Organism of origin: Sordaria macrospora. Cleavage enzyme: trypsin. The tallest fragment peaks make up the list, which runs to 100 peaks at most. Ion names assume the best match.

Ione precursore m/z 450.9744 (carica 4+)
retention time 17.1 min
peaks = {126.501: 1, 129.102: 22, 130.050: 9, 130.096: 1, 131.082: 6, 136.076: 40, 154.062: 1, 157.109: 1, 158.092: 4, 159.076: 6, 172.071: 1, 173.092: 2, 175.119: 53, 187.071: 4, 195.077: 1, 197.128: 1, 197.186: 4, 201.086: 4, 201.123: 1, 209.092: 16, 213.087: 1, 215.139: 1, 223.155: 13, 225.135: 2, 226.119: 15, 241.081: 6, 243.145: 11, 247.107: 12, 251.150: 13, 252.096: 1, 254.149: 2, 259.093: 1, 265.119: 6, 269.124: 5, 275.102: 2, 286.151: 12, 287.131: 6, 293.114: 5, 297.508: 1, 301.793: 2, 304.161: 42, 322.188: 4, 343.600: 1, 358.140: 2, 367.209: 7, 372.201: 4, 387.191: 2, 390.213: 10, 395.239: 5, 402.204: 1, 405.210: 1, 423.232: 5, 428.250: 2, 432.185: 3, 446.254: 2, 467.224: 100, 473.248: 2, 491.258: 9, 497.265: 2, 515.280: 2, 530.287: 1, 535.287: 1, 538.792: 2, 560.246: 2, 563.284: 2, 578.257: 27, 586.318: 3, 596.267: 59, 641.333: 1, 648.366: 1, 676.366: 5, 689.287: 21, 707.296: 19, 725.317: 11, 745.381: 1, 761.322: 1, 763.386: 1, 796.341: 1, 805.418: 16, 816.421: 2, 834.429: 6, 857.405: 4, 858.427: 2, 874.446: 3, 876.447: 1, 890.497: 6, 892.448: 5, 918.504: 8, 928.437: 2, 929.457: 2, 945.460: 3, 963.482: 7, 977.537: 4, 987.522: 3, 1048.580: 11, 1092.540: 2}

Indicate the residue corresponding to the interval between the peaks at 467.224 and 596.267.
Here the gap is 129.043, a match for glutamate (E) with its residue mass of 129.043.

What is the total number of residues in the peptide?
Its length is 15 residues.

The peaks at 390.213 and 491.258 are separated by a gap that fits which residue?
The residue matching the gap of 101.045 is threonine (T), residue mass 101.048.

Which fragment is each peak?
175.119 (y(1) +R) | 304.161 (y(2) +E) | 467.224 (y(3) +Y) | 596.267 (y(4) +E) | 725.317 (y(5) +E) | 796.341 (y(6) +A) | 243.145 (b(2) +NK) | 390.213 (b(3) +F) | 491.258 (b(4) +T) | 805.418 (b(7) +KGE) | 918.504 (b(8) +I) | 538.792 (b(10)^2 +SA) | 157.109 (y(1)-18) | 158.092 (y(1)-17) | 286.151 (y(2)-18) | 287.131 (y(2)-17) | 578.257 (y(4)-18) | 707.296 (y(5)-18) | 225.135 (b(2)-18) | 226.119 (b(2)-17) | 372.201 (b(3)-18) | 473.248 (b(4)-18) | 987.522 (b(9)-18) | 131.082 (int SA-28) | 159.076 (int SA) | 173.092 (int AE-28) | 187.071 (int GE) | 201.086 (int AE) | 201.123 (int IS) | 241.081 (int EE-18) | 259.093 (int EE) | 265.119 (int EY-28) | 275.102 (int EY-18) | 293.114 (int EY) | 428.250 (int KGEI) | 136.076 (imm. Y)

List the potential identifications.
* NKFTKGEISAEEYER (confidence 0.98)

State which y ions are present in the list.
y1, y2, y3, y4, y5 and y6.

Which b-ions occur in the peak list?
b2, b3, b4, b7, b8 and b10.

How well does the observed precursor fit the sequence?
Error in ppm: -0.3 (calculated m/z 450.9745).

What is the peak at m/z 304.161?
m/z 304.161 is identified as y(2), representing the last 2 residues (ER), charge 1+.